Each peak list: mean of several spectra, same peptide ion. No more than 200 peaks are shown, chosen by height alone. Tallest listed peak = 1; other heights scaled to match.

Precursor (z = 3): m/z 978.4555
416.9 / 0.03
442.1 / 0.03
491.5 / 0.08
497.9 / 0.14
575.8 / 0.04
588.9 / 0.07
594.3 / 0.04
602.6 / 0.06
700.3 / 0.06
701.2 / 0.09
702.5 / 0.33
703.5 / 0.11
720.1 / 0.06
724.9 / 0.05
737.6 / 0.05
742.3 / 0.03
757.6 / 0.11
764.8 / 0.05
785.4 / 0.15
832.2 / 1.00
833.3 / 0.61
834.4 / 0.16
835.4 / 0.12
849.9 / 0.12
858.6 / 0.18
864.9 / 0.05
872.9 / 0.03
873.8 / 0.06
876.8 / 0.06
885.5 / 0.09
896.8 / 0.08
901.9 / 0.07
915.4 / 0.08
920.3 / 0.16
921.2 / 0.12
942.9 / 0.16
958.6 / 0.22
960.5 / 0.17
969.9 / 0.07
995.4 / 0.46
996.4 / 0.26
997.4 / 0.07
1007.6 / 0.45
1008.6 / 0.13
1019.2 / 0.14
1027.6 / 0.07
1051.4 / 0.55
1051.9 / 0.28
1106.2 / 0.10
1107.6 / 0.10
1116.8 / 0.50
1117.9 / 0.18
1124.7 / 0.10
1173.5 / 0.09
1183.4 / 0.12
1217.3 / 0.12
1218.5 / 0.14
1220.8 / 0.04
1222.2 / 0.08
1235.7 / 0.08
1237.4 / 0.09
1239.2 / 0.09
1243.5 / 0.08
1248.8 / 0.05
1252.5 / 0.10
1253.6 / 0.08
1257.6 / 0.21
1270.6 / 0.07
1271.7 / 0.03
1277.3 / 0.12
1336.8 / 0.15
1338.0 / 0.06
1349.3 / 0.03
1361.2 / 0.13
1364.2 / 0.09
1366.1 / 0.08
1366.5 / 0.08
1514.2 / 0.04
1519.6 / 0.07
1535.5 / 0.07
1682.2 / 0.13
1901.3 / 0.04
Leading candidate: FLC[Carbamidomethyl]PAIMSPSLFGLM[Oxidation]QEYPDEQTSR (confidence 0.99)
Modifications: carbamidomethylation on C3 and oxidation on M15
Chemical formula: C129H197N31O41S3
Theoretical neutral mass: 2932.3445 Da
Explained intensity: 43%
Organism: Rattus norvegicus
Stretches of unproven order: F1-A5, M7-S8, P9-S10, G13-L14, Q16-E17, P19-E21, Q22-R25
Fragment assignments:
ion	m/z
y11++	700.3
b6 or b13-H2O++	702.5
y13++	785.4
y7	832.2
y14-H2O++	849.9
y15++	915.4
b8	920.3
b8 isotope	921.2
b17++	969.9
y8	995.4
y8 isotope	996.4
y17++	1007.6
b18++	1051.9
y19++	1116.8
y20++	1173.5
b11	1217.3
b21++	1222.2
y10	1252.5
y10 isotope	1253.6
b22-H2O++	1277.3
b23++ or y23++	1336.8

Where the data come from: Sampled organism(s): Rattus norvegicus. The data were collected using CID fragmentation. Expect fragment mass errors of up to 0.5 m/z.